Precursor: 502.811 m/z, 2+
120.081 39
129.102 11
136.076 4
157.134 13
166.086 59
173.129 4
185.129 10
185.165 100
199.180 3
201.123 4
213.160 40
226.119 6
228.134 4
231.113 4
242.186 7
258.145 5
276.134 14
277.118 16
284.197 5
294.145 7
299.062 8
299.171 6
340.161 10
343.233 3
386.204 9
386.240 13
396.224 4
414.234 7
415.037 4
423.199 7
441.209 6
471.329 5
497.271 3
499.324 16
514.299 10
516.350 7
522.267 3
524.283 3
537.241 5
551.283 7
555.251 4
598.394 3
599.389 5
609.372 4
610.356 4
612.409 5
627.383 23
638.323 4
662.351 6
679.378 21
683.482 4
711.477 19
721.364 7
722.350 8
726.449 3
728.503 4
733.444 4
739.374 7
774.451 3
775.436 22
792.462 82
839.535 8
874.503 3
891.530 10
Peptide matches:
1. LVLKTGVQF: low, 50%
2. LVIKTGVQF: low, 50%
I/L variants: identical fragment masses.
Peak identities, taking the likeliest candidate:
120.081 39 imm. F
129.102 11 unassigned
136.076 4 unassigned
157.134 13 unassigned
166.086 59 y1
173.129 4 unassigned
185.129 10 unassigned
185.165 100 a2
199.180 3 unassigned
201.123 4 unassigned
213.160 40 b2
226.119 6 unassigned
228.134 4 internal-VQ
231.113 4 unassigned
242.186 7 internal-LK
258.145 5 internal-TGV
276.134 14 y2-H2O
277.118 16 y2-NH3
284.197 5 unassigned
294.145 7 y2
299.062 8 unassigned
299.171 6 unassigned
340.161 10 unassigned
343.233 3 internal-LKT
386.204 9 internal-TGVQ
386.240 13 internal-KTGV
396.224 4 unassigned
414.234 7 unassigned
415.037 4 unassigned
423.199 7 unassigned
441.209 6 unassigned
471.329 5 unassigned
497.271 3 unassigned
499.324 16 unassigned
514.299 10 unassigned
516.350 7 unassigned
522.267 3 unassigned
524.283 3 unassigned
537.241 5 unassigned
551.283 7 y5
555.251 4 unassigned
598.394 3 unassigned
599.389 5 unassigned
609.372 4 unassigned
610.356 4 unassigned
612.409 5 b6
627.383 23 unassigned
638.323 4 unassigned
662.351 6 y6-NH3
679.378 21 y6
683.482 4 a7
711.477 19 b7
721.364 7 unassigned
722.350 8 unassigned
726.449 3 unassigned
728.503 4 unassigned
733.444 4 unassigned
739.374 7 unassigned
774.451 3 y7-H2O
775.436 22 y7-NH3
792.462 82 y7
839.535 8 b8
874.503 3 y8-NH3
891.530 10 y8
Further peaks fit a co-eluting peptide: ALNPQNTVF/2 at m/z 502.26, with b2 185.129, b3 299.171, b4 396.224, b5 524.283, b6 638.323, b7 739.374

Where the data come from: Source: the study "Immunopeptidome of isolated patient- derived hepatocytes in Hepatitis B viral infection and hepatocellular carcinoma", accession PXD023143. The analysed material came from Homo sapiens. HLA-I immunoprecipitation from isolated hepatocytes; peptides eluted with 0.15% TFA, 10 kDa filtered, C18/HLB desalted; nanoLC (50 cm C18, 2 h gradient) on Orbitrap Fusion Lumos, positive mode, DDA with HCD fragmentation. Conditions of this sample: extract: HLA-I bound peptides (immunoprecipitation). Proteolytic digestion was not part of the sample preparation. The peptide ions were fragmented by HCD; the mass spectrometer was Orbitrap Fusion Lumos.